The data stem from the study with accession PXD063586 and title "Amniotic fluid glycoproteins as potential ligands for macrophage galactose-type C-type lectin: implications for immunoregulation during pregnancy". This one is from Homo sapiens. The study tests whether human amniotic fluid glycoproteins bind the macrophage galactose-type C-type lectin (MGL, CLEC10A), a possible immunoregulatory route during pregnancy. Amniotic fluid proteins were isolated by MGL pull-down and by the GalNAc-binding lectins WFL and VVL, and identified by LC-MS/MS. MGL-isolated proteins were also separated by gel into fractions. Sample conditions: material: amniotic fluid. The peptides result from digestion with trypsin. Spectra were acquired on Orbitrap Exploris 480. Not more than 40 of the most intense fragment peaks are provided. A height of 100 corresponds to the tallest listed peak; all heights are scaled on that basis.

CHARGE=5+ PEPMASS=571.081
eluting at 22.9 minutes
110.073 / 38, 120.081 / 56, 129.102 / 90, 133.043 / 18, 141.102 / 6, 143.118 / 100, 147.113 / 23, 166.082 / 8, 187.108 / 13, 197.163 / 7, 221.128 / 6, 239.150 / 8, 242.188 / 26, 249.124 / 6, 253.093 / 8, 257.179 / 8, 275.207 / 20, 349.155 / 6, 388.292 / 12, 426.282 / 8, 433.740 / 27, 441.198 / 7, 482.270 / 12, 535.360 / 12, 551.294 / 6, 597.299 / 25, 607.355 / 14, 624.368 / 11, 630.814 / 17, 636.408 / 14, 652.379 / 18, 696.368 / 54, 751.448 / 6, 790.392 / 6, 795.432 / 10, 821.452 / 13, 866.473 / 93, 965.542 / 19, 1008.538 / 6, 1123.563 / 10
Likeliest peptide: (cam)-LVRPEVDVM(ox)C(cam)TAFHDNEETFLKK
Chance of being right: 70%
Marked peaks: immonium H 110.073 | immonium F 120.081 | y1-H2O+ 129.102 | immonium C(cam) 133.043 | a1+ 143.118 | y1+ 147.113 | int TF-CO 221.128 | a2+ 242.188 | int TF 249.124 | int HD 253.093 | y2+ 275.207 | y3+ 388.292 | b3+ 426.282 | b7++ 433.740 | int PEVD 441.198 | int VRPE 482.270 | y4+ 535.360 | y10++ 630.814 | y5+ 636.408 | b5+ 652.379 | b6+ 751.448 | y13++ 790.392 | b7+ 866.473 | b8+ 965.542 | y8+ 1008.538 | y9+ 1123.563